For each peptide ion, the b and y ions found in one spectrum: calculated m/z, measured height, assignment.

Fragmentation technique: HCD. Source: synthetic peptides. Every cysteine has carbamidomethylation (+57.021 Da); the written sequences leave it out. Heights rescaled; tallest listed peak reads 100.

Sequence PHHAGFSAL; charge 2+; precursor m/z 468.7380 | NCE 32
839.416=8.0 = y8
805.374=42.0 = b8
734.337=25.0 = b7
647.305=32.0 = b6
500.236=20.0 = b5
443.215=8.0 = b4
403.191=19.0 = b8(2+)
372.178=24.0 = b3
367.672=47.0 = b7(2+)
250.622=6.0 = b5(2+)
235.119=31.0 = b2
203.139=28.0 = y2
132.102=100.0 = y1

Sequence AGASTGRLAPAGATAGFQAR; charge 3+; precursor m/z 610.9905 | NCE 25
1081.575=15.0 = b13
1046.538=14.0 = y11
1010.538=11.0 = b12
953.516=15.0 = b11
949.485=6.0 = y10
880.464=6.0 = y19(2+)
878.448=22.0 = y9
851.953=7.0 = y18(2+)
821.426=8.0 = y8
816.434=17.0 = y17(2+)
793.408=6.0 = b18(2+)
785.426=53.0 = b9
772.918=12.0 = y16(2+)
750.389=38.0 = y7
722.394=4.0 = y15(2+)
714.389=8.0 = b8
655.844=5.0 = b16(2+)
649.342=51.0 = y6
627.333=3.0 = b15(2+)
591.815=25.0 = b14(2+)
578.305=100.0 = y5
541.291=27.0 = b13(2+)
523.773=35.0 = y11(2+)
521.283=18.0 = y4
505.773=25.0 = b12(2+)
477.262=8.0 = b11(2+)
475.246=8.0 = y10(2+)
441.743=12.0 = b10(2+)
439.728=12.0 = y9(2+)
411.217=3.0 = y8(2+)
393.217=12.0 = b9(2+)
375.698=10.0 = y7(2+)
374.215=28.0 = y3
325.174=2.0 = y6(2+)
289.656=3.0 = y5(2+)
287.135=4.0 = b4
246.156=4.0 = y2
200.103=7.0 = b3
175.119=8.0 = y1
129.066=14.0 = b2

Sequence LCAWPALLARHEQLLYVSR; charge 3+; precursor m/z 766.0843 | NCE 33
1144.611=3.0 = y9
1092.081=5.0 = y18(2+)
1012.065=30.0 = y17(2+)
976.547=17.0 = y16(2+)
968.517=1.0 = b16(2+)
883.507=100.0 = y15(2+)
878.509=3.0 = y7
834.981=6.0 = y14(2+)
799.462=3.0 = y13(2+)
742.920=4.0 = y12(2+)
686.378=2.0 = y11(2+)
637.367=1.0 = y5
531.238=2.0 = b4
524.283=1.0 = y4
345.159=22.0 = b3
274.122=18.0 = b2
175.119=5.0 = y1

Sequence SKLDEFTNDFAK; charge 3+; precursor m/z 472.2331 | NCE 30
842.404=9.0 = y7
821.404=2.0 = b7
720.356=27.0 = b6
695.336=100.0 = y6
594.288=95.0 = y5
573.288=62.0 = b5
480.245=40.0 = y4
468.227=3.0 = b8(2+)
444.245=26.0 = b4
411.206=6.0 = b7(2+)
365.218=36.0 = y3
348.172=9.0 = y6(2+)
329.218=8.0 = b3
287.148=3.0 = b5(2+)
218.150=30.0 = y2
216.134=25.0 = b2
183.113=2.0 = y3(2+)
147.113=36.0 = y1

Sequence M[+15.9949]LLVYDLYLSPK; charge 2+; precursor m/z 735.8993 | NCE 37
1210.672=9.0 = y10
1097.588=17.0 = y9
998.519=25.0 = y8
835.456=11.0 = y7
720.429=13.0 = y6
607.345=14.0 = y5
473.279=2.0 = b4
444.282=16.0 = y4
374.211=100.0 = b3
331.198=57.0 = y3
261.127=91.0 = b2
244.166=57.0 = y2
147.113=13.0 = y1

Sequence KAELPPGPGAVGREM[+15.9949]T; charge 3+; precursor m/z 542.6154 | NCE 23
1087.520=2.0 = y11
990.467=9.0 = y10
933.446=7.0 = y9
918.504=29.0 = b10
847.467=16.0 = b9
836.393=27.0 = y8
779.372=13.0 = y7
753.890=13.0 = b15(2+)
749.372=4.0 = y15(2+)
713.853=1.0 = y14(2+)
708.334=45.0 = y6
693.393=84.0 = b7
680.373=6.0 = b14(2+)
649.332=2.0 = y13(2+)
636.372=1.0 = b6
615.851=4.0 = b13(2+)
609.266=100.0 = y5
592.790=64.0 = y12(2+)
552.245=3.0 = y4
544.264=12.0 = y11(2+)
539.319=19.0 = b5
537.801=2.0 = b12(2+)
509.290=28.0 = b11(2+)
495.737=2.0 = y10(2+)
467.227=98.0 = y9(2+)
459.756=69.0 = b10(2+)
442.266=51.0 = b4
424.237=33.0 = b9(2+)
395.727=6.0 = b8(2+)
390.189=7.0 = y7(2+)
354.671=20.0 = y6(2+)
347.200=6.0 = b7(2+)
329.182=2.0 = b3
318.689=4.0 = b6(2+)
270.163=4.0 = b5(2+)
267.101=2.0 = y2
200.139=2.0 = b2
120.066=7.0 = y1

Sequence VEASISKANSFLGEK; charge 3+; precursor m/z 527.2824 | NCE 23
865.441=1.0 = y8
740.886=21.0 = y14(2+)
676.364=100.0 = y13(2+)
640.846=18.0 = y12(2+)
597.330=5.0 = y11(2+)
540.788=6.0 = y10(2+)
300.155=4.0 = b3
229.118=26.0 = b2